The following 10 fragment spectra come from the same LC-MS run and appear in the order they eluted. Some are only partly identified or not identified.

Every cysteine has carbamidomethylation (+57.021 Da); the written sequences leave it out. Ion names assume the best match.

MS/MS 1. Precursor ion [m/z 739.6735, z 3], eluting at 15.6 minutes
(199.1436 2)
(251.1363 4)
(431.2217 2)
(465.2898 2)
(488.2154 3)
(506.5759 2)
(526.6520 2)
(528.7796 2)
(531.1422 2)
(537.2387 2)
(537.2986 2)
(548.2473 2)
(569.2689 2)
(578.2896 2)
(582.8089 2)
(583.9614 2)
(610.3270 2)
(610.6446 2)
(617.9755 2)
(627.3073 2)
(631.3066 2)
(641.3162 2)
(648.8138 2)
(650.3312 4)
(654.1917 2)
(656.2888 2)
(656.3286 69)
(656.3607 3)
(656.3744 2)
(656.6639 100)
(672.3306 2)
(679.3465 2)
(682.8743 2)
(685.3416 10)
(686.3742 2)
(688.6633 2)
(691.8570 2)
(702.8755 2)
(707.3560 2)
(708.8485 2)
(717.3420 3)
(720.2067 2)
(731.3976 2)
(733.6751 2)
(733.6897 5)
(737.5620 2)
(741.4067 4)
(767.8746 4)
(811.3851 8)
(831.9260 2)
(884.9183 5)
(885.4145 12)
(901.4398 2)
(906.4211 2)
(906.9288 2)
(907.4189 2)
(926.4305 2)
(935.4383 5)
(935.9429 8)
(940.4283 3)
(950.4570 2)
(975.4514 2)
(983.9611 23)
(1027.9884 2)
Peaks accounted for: y6+ 717.3420, y14++ 767.8746, y15++ 811.3851, y16++ 884.9183, y17++ 935.4383, y18++ 983.9611, y17-H2O++ 926.4305, y18-NH3++ 975.4514, precursor-H2O+++ 733.6751, y17++ iso1 935.9429
Suggested sequence: YSPTFSDSTSAVKEKTATCH (fairly high)

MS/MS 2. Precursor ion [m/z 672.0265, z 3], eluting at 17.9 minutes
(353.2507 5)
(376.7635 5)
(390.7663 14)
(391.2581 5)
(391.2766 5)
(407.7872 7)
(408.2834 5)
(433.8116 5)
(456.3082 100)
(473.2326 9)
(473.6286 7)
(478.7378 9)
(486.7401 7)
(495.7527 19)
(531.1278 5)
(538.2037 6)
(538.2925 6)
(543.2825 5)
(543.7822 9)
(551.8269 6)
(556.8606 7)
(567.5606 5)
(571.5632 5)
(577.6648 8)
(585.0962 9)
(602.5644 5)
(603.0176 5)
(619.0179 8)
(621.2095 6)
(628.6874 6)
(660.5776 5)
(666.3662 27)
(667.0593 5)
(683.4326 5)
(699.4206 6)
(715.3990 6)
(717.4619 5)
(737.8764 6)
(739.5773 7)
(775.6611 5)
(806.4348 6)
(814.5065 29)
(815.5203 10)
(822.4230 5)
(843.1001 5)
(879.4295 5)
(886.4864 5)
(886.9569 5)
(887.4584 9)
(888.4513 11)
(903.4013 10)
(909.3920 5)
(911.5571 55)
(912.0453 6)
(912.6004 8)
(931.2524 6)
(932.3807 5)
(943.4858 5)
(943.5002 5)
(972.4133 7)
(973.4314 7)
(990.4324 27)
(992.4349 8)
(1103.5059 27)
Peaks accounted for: y6+ 717.4619, y7+ 814.5065, y8+ 911.5571, y15++ 822.4230, y16++ 886.9569, y17++ 943.4858, b8+ 903.4013, b9+ 990.4324, b10+ 1103.5059, y6-H2O+ 699.4206, b9-H2O+ 972.4133, b9-NH3+ 973.4314, precursor-NH3+++ 666.3662, y7+ iso1 815.5203, y16++ iso1 887.4584
Suggested sequence: KLESQDSDSIPPSKKEIL (fairly high)

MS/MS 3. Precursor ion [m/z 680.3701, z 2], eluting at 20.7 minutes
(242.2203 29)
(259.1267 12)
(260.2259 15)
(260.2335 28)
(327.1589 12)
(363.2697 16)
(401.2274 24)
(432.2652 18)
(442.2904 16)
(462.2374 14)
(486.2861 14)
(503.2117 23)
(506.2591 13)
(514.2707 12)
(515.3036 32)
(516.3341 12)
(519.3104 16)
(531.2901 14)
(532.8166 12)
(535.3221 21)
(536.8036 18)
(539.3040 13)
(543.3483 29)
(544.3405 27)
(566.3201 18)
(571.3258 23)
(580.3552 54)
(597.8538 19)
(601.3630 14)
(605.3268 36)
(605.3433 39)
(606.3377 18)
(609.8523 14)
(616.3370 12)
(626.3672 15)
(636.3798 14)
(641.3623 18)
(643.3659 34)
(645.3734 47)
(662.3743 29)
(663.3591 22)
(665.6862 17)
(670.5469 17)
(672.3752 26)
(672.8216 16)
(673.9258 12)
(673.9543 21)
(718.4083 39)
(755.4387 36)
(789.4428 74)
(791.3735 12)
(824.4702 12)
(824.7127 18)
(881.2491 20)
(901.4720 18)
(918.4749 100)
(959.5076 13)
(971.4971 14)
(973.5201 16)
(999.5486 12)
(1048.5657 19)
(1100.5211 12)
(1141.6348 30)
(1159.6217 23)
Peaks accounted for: y5+ 605.3268, y6+ 718.4083, y7+ 789.4428, y8+ 918.4749, y10+ 1159.6217, y10++ 580.3552, b5+ 571.3258, b7+ 755.4387, b9+ 971.4971, b10+ 1100.5211, y8-NH3+ 901.4720, y10-H2O+ 1141.6348, b8-H2O+ 824.4702, y5+ iso1 606.3377
Suggested sequence: AELKEALSEEIK (high)

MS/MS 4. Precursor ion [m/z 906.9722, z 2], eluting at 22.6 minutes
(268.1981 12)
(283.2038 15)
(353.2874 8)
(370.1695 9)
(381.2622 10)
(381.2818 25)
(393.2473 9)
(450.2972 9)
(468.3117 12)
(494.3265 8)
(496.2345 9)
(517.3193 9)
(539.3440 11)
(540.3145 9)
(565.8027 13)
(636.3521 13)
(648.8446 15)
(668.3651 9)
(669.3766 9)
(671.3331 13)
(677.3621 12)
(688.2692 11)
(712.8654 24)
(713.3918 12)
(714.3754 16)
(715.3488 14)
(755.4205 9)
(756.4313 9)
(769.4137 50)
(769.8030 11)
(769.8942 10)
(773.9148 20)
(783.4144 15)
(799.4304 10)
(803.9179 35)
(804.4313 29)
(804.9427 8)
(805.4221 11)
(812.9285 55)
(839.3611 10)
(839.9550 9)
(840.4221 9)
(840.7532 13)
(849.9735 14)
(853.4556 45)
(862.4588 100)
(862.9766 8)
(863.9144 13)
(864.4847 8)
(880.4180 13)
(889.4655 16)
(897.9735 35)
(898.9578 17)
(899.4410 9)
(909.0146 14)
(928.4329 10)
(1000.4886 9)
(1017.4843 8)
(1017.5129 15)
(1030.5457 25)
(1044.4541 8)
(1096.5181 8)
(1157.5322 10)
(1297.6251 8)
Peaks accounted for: y5+ 517.3193, y7+ 783.4144, y9+ 1017.5129, b4+ 381.2622, b6+ 539.3440, b7+ 668.3651, b10+ 1030.5457, b12++ 648.8446, b13++ 712.8654, b14++ 769.4137, b15++ 812.9285, b16++ 862.4588, y8-H2O+ 928.4329, y9-NH3+ 1000.4886, y16-NH3++ 862.9766, b15-H2O++ 803.9179, b15-NH3++ 804.4313, b16-H2O++ 853.4556, precursor-H2O++ 897.9735, b15-NH3++ iso1 804.9427
Suggested sequence: APVISAEKAYHEQLSVA (high)

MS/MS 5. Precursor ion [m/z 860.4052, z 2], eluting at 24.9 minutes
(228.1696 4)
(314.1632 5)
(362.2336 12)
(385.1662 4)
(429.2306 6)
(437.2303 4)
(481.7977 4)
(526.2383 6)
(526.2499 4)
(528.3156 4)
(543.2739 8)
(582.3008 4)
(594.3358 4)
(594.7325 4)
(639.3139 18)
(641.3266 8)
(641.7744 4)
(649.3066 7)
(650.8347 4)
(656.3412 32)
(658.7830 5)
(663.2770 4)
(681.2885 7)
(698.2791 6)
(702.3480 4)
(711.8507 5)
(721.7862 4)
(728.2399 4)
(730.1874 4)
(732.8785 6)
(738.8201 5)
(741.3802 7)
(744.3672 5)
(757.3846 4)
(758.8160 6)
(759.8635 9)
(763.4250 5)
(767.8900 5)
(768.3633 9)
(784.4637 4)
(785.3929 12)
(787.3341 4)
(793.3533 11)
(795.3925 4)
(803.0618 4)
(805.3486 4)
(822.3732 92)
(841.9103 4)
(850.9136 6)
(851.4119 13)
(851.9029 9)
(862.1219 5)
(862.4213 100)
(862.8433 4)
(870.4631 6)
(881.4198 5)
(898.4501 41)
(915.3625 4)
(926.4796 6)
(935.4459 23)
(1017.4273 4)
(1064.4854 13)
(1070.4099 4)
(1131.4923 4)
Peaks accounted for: y7+ 822.3732, y8+ 935.4459, y9+ 1064.4854, b6+ 656.3412, b7+ 785.3929, b8+ 898.4501, y7-NH3+ 805.3486, y12-NH3++ 702.3480, b6-NH3+ 639.3139, b7-NH3+ 768.3633, b8-NH3+ 881.4198, a7+ 757.3846, a8+ 870.4631, precursor-H2O++ 851.4119, precursor-NH3++ 851.9029
Suggested sequence: GEIENIELPM[Oxidation]DTKTN (low)

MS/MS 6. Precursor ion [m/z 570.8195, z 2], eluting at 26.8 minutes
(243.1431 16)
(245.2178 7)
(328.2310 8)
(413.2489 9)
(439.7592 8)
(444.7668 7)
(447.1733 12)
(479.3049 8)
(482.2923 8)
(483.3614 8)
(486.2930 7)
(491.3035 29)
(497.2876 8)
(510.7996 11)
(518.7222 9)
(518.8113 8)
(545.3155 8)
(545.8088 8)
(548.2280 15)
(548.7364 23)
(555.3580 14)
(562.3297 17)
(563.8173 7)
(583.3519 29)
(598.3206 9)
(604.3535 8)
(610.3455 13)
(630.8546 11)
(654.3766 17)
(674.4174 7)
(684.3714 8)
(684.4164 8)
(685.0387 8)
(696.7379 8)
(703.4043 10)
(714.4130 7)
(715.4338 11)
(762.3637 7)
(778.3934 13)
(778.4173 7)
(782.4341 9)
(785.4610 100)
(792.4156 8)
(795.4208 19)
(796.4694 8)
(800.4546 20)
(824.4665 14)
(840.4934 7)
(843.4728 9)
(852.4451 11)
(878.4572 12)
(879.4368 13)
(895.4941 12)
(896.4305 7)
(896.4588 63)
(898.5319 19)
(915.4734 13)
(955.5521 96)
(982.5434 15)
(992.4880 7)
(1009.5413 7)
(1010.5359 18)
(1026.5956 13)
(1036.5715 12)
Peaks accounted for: y6+ 714.4130, y7+ 785.4610, y8+ 898.5319, y9+ 955.5521, y10+ 1026.5956, b8+ 795.4208, b9+ 896.4588, b10+ 1009.5413, y3-H2O+ 328.2310, b8-NH3+ 778.3934, b9-H2O+ 878.4572, b9-NH3+ 879.4368, b10-NH3+ 992.4880
Suggested sequence: NAGLARPDTLL (high)

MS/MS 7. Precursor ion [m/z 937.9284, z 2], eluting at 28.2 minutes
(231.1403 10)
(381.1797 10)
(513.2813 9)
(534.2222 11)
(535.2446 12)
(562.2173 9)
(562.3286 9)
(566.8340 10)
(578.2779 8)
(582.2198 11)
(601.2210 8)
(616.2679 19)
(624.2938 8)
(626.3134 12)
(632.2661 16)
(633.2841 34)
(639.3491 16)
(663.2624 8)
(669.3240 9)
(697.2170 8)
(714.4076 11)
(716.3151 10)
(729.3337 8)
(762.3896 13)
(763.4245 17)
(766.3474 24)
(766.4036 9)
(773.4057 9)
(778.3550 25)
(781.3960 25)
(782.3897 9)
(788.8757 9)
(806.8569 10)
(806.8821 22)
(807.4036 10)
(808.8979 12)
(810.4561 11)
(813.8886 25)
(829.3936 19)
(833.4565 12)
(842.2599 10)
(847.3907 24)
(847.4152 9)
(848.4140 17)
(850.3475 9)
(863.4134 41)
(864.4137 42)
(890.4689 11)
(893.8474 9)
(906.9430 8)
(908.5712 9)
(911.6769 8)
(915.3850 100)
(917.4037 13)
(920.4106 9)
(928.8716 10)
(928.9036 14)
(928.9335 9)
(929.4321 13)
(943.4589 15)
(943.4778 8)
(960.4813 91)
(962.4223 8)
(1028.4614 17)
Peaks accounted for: y8+ 915.3850, y9+ 1028.4614, y14++ 808.8979, b6+ 633.2841, b8+ 847.3907, b9+ 960.4813, b15++ 813.8886, b16++ 863.4134, y5-H2O+ 562.2173, b7-H2O+ 716.3151, b8-H2O+ 829.3936, b9-NH3+ 943.4589, precursor-H2O++ 928.9335, precursor-NH3++ 929.4321
Suggested sequence: GSNM[Oxidation]QVTLIPTHDSEVM (medium)

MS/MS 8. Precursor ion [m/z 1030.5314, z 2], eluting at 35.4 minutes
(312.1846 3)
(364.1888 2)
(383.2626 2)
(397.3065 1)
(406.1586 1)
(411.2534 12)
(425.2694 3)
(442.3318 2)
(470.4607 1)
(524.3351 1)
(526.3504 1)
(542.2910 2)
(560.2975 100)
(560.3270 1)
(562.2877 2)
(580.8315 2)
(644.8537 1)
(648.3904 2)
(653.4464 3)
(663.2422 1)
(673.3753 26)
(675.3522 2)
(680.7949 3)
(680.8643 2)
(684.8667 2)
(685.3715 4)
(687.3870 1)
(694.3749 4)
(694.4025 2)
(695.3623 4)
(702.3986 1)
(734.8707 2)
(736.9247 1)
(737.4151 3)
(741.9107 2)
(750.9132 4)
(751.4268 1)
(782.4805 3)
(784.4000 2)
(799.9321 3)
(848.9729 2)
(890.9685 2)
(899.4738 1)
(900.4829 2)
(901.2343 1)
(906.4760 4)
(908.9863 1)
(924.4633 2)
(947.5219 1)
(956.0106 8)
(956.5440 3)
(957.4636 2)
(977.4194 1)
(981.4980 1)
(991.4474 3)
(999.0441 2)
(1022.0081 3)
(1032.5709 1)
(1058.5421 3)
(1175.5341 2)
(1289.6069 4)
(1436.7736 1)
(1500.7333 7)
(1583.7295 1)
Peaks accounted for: y5+ 560.2975, y6+ 673.3753, y17++ 924.4633, b7+ 653.4464, b8+ 782.4805, b10+ 1058.5421, b12++ 644.8537, b13++ 694.3749, b14++ 750.9132, b16++ 848.9729, b17++ 906.4760, b18++ 956.0106, b13-H2O++ 685.3715, b14-H2O++ 741.9107, b18-NH3++ 947.5219, precursor-NH3++ 1022.0081, b14++ iso1 751.4268
Suggested sequence: VILAKGAEEM[Oxidation]ETVIPVDVM (high)

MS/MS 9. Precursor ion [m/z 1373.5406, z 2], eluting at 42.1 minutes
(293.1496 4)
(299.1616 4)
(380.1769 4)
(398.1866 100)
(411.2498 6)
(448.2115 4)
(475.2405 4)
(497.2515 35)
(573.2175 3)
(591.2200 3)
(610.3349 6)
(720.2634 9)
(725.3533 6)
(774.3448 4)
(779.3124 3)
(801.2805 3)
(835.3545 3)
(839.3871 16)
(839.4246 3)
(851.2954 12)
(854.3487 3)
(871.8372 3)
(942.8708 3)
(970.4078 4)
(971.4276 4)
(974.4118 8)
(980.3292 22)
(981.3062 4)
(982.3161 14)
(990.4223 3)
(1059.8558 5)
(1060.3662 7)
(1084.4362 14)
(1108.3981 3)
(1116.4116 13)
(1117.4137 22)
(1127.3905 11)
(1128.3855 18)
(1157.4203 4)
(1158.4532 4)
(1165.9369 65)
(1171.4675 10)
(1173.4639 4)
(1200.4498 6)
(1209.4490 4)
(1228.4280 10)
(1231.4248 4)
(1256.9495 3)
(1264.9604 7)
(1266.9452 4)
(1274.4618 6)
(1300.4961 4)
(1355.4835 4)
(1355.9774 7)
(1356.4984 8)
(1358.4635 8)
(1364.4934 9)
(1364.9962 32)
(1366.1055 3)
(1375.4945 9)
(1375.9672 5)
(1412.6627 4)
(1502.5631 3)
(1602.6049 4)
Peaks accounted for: y5+ 610.3349, y6+ 725.3533, y7+ 839.3871, b6+ 591.2200, b7+ 720.2634, b8+ 851.2954, b9+ 980.3292, b10+ 1127.3905, b11+ 1228.4280, b6-H2O+ 573.2175, a11+ 1200.4498, b10+ iso1 1128.3855
Suggested sequence: TGEGMDEMEFTEAESNM[Oxidation]NDLVSEY at M+2 (medium); else TGEGMDEMEFTEAESN[Deamidated]M[Oxidation]NDLVSEY at M+1 (very low)
Either deamidation, or the instrument picked a heavier isotope.

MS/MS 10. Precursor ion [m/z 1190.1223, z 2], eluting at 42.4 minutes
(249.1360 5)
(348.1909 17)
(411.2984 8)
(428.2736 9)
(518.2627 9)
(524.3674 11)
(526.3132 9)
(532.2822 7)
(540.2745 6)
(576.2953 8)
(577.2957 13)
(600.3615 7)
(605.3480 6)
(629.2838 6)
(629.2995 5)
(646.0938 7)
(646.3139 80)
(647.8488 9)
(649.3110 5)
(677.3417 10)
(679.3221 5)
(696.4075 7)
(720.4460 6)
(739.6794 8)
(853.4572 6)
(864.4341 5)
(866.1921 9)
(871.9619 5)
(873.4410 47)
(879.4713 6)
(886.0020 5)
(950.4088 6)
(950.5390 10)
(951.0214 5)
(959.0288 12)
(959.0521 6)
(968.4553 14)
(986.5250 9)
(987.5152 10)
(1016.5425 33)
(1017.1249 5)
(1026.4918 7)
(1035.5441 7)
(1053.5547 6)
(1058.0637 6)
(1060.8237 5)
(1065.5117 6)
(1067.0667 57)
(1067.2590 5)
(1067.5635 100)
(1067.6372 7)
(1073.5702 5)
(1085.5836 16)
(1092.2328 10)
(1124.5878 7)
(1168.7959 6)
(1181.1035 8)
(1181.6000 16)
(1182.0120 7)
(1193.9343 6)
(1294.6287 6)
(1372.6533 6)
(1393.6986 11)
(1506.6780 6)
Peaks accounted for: y6+ 677.3417, y8+ 873.4410, y9+ 986.5250, y10+ 1085.5836, b7+ 646.3139, b11+ 968.4553, b15+ 1294.6287, b15++ 647.8488, b16+ 1393.6986, b21++ 959.0288, b22++ 1016.5425, b23++ 1067.0667, y10-H2O+ 1067.5635, b7-NH3+ 629.2838, b11-H2O+ 950.4088, b21-NH3++ 950.5390, b23-H2O++ 1058.0637, precursor-H2O++ 1181.1035, precursor-NH3++ 1181.6000, y9+ iso1 987.5152
Suggested sequence: AGKNSGMPPGAAAIAVLPVTLDTPM (fairly high)

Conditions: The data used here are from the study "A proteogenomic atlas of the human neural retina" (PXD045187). Species of origin: Homo sapiens. Sample details: material: neural retina; clinical group: healthy (no visual impairment). The protease here was chymotrypsin. The measurements were made on timsTOF Pro 2.